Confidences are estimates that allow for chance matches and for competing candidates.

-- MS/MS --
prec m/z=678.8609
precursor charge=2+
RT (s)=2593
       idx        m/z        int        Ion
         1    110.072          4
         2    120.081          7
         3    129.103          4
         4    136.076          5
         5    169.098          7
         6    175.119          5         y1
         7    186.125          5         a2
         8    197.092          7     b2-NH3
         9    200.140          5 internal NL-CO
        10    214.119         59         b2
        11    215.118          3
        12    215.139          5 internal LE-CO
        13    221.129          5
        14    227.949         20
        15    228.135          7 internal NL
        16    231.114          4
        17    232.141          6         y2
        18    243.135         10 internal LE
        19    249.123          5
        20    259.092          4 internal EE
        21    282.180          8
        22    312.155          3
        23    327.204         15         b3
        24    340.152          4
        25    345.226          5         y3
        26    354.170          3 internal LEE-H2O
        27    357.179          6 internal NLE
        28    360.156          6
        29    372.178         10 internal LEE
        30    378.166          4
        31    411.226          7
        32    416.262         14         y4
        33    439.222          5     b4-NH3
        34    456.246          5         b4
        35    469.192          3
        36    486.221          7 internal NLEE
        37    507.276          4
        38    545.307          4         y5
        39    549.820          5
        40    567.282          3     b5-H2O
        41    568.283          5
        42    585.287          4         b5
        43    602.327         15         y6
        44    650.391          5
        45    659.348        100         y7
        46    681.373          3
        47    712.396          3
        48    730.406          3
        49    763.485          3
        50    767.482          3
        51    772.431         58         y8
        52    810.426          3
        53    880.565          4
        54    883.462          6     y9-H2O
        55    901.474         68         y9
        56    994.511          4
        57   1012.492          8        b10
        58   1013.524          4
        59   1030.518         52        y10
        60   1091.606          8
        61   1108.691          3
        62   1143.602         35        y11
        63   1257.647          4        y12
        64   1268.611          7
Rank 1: VNLEELGGEALGR [confident, 99%]
Modified residues: none; Molecular formula: C57H97N17O21; Calculated mass: 1355.7045 Da; Precursor mass error: +2.0 ppm; Explained intensity: 77%; Bond coverage: 12 of 12; Order not shown by the fragments: none

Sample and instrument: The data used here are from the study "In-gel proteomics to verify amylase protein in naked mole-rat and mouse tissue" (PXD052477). The study covers Mus musculus and Heterocephalus glaber. Conditions of this sample: extract: in-gel tryptic digest. The peptides come from proteins digested with trypsin. MS2 spectra: HCD, acquired on Orbitrap Exploris 480.